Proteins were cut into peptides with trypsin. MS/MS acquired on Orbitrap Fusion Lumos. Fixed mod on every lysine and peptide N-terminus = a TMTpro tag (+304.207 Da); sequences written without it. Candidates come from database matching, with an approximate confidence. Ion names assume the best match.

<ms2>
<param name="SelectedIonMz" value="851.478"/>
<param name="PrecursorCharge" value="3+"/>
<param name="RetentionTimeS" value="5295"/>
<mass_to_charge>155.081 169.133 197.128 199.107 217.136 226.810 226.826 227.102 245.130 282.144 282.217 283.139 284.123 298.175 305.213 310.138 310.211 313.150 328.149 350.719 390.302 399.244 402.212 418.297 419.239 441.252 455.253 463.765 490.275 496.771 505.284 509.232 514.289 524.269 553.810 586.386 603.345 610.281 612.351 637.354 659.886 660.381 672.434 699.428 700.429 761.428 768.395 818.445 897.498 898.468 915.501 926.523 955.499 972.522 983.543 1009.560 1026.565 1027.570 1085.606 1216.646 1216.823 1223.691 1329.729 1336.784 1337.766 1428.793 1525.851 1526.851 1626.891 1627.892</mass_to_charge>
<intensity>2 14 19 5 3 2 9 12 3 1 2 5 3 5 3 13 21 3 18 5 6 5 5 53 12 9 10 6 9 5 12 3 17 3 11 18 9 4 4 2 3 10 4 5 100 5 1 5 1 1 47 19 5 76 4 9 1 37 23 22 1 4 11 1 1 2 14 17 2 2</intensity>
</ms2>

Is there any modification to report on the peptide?
None to report.

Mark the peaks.
419.24 → y3 +PFR
490.28 → y4 +A
660.38 → y6 +GI
761.43 → y7 +T
818.45 → y8 +G
915.50 → y9 +P
972.52 → y10 +G
1085.61 → y11 +I
1216.65 → y12 +M
1329.73 → y13 +I
1428.79 → y14 +V
1525.85 → y15 +P
1626.89 → y16 +T
418.30 → b1 +L
586.39 → b3 +PA
700.43 → b4 +N
926.52 → b6 +PE
1027.57 → b7 +T
1223.69 → b9 +PV
1336.78 → b10 +I
402.21 → y3-NH3
897.50 → y9-H2O
898.47 → y9-NH3
955.50 → y10-NH3
1009.56 → b7-H2O
390.30 → a1
672.43 → a4
155.08 → GP internal
169.13 → PV-CO internal
197.13 → PV internal
199.11 → TP internal
217.14 → IM-CO internal
227.10 → PE internal
245.13 → IM internal
283.14 → PAN internal
298.18 → TPV internal
310.14 → PET-H2O internal
310.21 → PVI internal
313.15 → GPGT internal
328.15 → PET internal
441.25 → PVIM internal
509.23 → PANPE internal
524.27 → PETPV internal
610.28 → PANPET internal
637.35 → PETPVI internal
305.21 → tag ion
1526.85 → y15 M+1
1627.89 → y16 M+1

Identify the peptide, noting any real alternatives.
{"LPANPETPVIMIGPGTGIAPFR": "high"}

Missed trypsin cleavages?
No, none.

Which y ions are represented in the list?
y3, y4, y6, y7, y8, y9, y10, y11, y12, y13, y14, y15 and y16.